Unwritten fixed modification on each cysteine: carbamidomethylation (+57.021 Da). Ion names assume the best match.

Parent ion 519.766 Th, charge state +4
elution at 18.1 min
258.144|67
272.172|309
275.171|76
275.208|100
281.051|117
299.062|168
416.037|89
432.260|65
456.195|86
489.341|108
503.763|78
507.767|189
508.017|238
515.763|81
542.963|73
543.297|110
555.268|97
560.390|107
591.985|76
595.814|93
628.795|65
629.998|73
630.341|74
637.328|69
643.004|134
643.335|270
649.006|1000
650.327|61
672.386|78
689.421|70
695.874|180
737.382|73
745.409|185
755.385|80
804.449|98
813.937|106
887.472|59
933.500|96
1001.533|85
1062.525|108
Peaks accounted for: 275.208 y2 | 489.341 y4 | 689.421 y6 | 804.449 y7 | 933.500 y8 | 1062.525 y9 | 595.814 y10²⁺ | 695.874 y12²⁺ | 745.409 y13²⁺ | 813.937 y14²⁺ | 542.963 y14³⁺ | 887.472 y15²⁺ | 591.985 y15³⁺ | 629.998 y16³⁺ | 649.006 y17³⁺ | 507.767 b9²⁺ | 672.386 y6-NH3 | 258.144 internal KE | 543.297 y14³⁺ M+1
Sequences that fit:
1) MGNFHVSIKEEDEATLKK (99%)
Modified residues: none
Share of listed intensity explained: 54%
Bond coverage: 13 of 17
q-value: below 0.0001
Organism: Myxococcus xanthus
Order not fixed by the main ion series: S7-I8, E13-A14, T15-L16

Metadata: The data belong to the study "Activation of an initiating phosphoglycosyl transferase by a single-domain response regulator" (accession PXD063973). Species of origin: Myxococcus xanthus DK 1622. Experimental condition: strain: DK1622 background; material: cells. Enzyme: trypsin. Run on Orbitrap Exploris 480, fragmented with HCD.